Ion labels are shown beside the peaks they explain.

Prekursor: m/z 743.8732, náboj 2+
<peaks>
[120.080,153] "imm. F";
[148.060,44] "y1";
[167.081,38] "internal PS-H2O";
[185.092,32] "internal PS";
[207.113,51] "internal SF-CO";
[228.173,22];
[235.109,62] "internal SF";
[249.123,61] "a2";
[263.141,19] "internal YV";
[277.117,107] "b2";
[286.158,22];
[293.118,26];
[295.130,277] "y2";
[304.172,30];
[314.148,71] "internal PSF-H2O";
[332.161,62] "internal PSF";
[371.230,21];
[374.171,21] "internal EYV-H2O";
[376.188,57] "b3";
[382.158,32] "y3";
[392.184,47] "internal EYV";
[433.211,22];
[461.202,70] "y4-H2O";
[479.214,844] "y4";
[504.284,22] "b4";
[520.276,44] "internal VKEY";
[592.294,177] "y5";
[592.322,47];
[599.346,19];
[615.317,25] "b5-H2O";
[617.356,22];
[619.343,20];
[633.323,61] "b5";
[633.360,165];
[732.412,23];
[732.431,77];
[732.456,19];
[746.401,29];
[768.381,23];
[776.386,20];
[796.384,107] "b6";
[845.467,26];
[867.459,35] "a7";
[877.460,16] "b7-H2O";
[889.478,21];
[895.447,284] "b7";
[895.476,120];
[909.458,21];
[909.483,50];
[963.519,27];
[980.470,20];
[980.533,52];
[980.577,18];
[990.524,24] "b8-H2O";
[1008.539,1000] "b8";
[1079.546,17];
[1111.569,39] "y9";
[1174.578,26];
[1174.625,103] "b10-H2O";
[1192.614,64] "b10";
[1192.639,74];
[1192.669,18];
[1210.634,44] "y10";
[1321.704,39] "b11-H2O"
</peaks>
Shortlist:
* FEVKEYVLPSFE | 0.99
Modifications: none; Chemical formula: C72H103N13O21; Precursor mass error: -4.9 ppm; Intensity explained: 79%; Bonds covered: 10 of 11; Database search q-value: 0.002; Observed mass: 1485.732 Da; Residues whose order the peaks leave open: F1-E2

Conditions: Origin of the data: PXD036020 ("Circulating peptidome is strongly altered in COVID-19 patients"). The sample comes from Homo sapiens. Plasma peptides enriched on QAE Sephadex A-25 anion exchange resin, eluted with 0.5% formic acid, heat-desorbed at 60 °C, C18 SPE desalted; reversed-phase C18 LC-MS/MS in positive ion mode. Conditions of this sample: material: citrate plasma; extract: peptides (anion exchange enrichment, C18 SPE); clinical group: SARS-CoV-2 negative control. These are peptides measured without any protease digest. Mass spectrometer used: Q Exactive Plus.